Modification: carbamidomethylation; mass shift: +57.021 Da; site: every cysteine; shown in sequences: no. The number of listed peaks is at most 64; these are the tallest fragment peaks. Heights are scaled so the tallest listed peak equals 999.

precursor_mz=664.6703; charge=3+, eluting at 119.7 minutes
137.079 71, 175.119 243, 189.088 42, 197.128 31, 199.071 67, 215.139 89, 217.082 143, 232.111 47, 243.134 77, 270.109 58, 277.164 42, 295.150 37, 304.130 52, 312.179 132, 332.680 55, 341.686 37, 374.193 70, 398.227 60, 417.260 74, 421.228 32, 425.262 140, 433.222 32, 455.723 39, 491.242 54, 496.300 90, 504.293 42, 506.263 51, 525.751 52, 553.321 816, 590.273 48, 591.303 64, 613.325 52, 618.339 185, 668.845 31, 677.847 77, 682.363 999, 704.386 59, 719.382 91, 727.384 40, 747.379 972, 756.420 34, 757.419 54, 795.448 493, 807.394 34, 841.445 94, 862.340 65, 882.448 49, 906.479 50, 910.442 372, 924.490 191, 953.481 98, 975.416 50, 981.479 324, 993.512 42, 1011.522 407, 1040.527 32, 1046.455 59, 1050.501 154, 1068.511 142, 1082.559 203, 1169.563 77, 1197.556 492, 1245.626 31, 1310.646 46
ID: RLFSNEYASEIEGALHR - 0.99
Molecular formula: C87H134N26O28 | Theoretical neutral mass: 1990.9861 Da | Mass error: +1.5 ppm | Share of listed intensity explained: 88% | Backbone bonds with an ion: 14 of 16 | From protein: Uncharacterized protein (LtaPh_2706400, A0A640KK59) | Location: 529-545 | Protein's organism: Leishmania tarentolae | Neutral mass: 1990.989 Da | Stretches of unproven order: R1-F3
Labelled peaks: 682.363 y6+ | 747.379 b6+ | 553.321 y5+ | 795.448 y7+ | 1197.556 b10+ | 1011.522 y9+ | 910.442 b7+ | 981.479 b8+ | 175.119 y1+ | 1082.559 y10+ | 924.490 y8+ | 618.339 b5+ | 1050.501 b9-H2O+ | 217.082 int SE | 1068.511 b9+ | 425.262 y3+ | 312.179 y2+ | 953.481 a8+ | 719.382 a6+ | 496.300 y4+ | 215.139 int EI-CO | 243.134 int EI | 1169.563 a10+ | 417.260 b3+ | 374.193 b6++ | 199.071 int SE-H2O | 398.227 y7++ | 332.680 y6-H2O++ | 491.242 b8++ | 525.751 b9-H2O++ | 506.263 y9++ | 906.479 y8-H2O+ | 882.448 a7+ | 590.273 b10-H2O++ | 1310.646 b11+ | 189.088 int SE-CO | 277.164 y5++ | 504.293 b4+ | 993.512 y9-H2O+ | 455.723 b7++ | 295.150 y2-NH3+ | 341.686 y6++ | 1245.626 y11+
Likely also present: FFAHDEDLACVEGDLVHIKQCR (4+), giving 591.303 y4+ | 704.386 y5+ | 841.445 y6+ | 862.340 b7+ | 975.416 b8+ | 1046.455 b9+

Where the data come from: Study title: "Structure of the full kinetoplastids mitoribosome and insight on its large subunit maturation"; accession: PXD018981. Organisms in this study: Leishmania tarentolae and Trypanosoma cruzi cruzi. The protease used was trypsin. Fragment spectra were generated by HCD and measured on Q Exactive.